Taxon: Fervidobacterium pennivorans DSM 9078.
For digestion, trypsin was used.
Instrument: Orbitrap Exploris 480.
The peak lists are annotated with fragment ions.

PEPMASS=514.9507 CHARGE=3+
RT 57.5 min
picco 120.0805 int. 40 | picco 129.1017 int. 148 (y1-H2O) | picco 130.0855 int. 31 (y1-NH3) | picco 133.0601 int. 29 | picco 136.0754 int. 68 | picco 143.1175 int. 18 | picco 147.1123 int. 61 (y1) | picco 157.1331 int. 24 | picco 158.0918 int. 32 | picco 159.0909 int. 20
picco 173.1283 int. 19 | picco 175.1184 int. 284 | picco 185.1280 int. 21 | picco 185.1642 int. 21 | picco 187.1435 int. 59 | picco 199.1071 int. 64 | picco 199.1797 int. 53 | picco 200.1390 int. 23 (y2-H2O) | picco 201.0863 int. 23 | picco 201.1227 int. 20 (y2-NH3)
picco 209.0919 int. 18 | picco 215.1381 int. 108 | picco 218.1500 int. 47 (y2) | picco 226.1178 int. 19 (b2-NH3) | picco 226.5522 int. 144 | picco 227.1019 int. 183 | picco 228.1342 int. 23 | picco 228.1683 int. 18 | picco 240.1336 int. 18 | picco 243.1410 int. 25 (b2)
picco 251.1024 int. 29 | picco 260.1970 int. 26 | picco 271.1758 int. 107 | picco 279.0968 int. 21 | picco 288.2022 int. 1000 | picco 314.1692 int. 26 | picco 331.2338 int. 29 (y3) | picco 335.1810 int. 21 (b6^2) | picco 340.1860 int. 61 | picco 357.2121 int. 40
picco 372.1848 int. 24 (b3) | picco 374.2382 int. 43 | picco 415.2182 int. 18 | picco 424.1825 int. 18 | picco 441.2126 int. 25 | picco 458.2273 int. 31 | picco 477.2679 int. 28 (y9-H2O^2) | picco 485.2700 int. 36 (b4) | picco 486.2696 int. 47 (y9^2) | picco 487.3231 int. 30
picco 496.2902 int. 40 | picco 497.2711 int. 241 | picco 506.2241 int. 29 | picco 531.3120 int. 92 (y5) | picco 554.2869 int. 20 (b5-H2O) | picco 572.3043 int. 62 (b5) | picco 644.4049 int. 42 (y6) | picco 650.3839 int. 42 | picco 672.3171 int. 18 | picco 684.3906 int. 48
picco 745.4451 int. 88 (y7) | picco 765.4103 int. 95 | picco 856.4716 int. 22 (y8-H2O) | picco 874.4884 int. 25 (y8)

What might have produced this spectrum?
NKEISPETLAEIAK
Posterior probability: 99%

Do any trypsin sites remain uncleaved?
1 altogether: after K2.